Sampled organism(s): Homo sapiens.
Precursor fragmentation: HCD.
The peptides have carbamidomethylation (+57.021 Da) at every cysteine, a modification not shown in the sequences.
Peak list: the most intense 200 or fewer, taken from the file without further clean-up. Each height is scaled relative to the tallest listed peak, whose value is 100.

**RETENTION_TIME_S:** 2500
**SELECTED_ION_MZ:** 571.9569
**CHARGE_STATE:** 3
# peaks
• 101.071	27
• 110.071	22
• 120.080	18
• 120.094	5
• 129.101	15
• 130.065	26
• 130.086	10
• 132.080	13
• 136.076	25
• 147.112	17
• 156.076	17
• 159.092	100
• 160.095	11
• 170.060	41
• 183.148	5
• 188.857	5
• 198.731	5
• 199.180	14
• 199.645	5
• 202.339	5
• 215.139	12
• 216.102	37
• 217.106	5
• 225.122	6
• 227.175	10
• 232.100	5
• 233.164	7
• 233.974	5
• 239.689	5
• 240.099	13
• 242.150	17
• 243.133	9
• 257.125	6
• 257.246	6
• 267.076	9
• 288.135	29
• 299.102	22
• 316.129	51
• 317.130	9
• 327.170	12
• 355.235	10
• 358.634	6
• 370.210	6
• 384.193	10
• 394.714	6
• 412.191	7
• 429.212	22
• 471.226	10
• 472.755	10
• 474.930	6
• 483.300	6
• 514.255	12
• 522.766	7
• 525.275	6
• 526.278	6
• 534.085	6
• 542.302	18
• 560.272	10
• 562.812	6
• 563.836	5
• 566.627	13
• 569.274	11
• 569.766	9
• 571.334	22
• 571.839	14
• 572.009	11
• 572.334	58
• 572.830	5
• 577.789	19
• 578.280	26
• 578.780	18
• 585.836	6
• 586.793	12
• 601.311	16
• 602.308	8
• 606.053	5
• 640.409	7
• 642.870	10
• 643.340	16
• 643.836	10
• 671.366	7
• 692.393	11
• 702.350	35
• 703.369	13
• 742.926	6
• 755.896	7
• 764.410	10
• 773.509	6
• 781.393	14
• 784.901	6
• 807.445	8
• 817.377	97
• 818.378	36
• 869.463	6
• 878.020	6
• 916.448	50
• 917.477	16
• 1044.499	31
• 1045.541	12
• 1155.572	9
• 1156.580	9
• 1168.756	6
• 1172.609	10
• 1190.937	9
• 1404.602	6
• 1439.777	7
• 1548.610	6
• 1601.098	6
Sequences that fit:
1. WELLQQVDTSTRTH: 99%
Modified residues: none | Explained intensity: 50% | Backbone bonds with an ion: 10 of 13 | Protein: Keratin, type II cytoskeletal 1 (KRT1, P04264) | Protein's organism: Homo sapiens | Measured neutral mass: 1712.849 Da | Residues the ladder does not order: W1-E2, S10-R12
Peak identities: 159.092 Imm-W; 817.377 y7; 316.129 b2; 916.448 y8; 818.378 y7 isotope; 702.350 y6; 1044.499 y9; 288.135 a2; 101.071 Imm-Q; 578.280 y10-NH3^2; 110.071 Imm-H; 429.212 b3; 577.789 y10-H2O^2; 542.302 b4; 578.780 y10-NH3^2 isotope; 242.150 internal LQ; 156.076 y1; 601.311 y5; 643.340 y11^2; 781.393 b6-NH3; 199.180 internal LL-CO; 586.793 y10^2; 215.139 internal EL-CO; 160.095 Imm-W isotope; 643.836 y11^2 isotope; 227.175 internal LL; 355.235 internal LLQ; 243.133 internal EL; 317.130 b2 isotope; 522.766 y9^2; 370.210 internal LQQ; 257.125 y2; 225.122 internal EL-H2O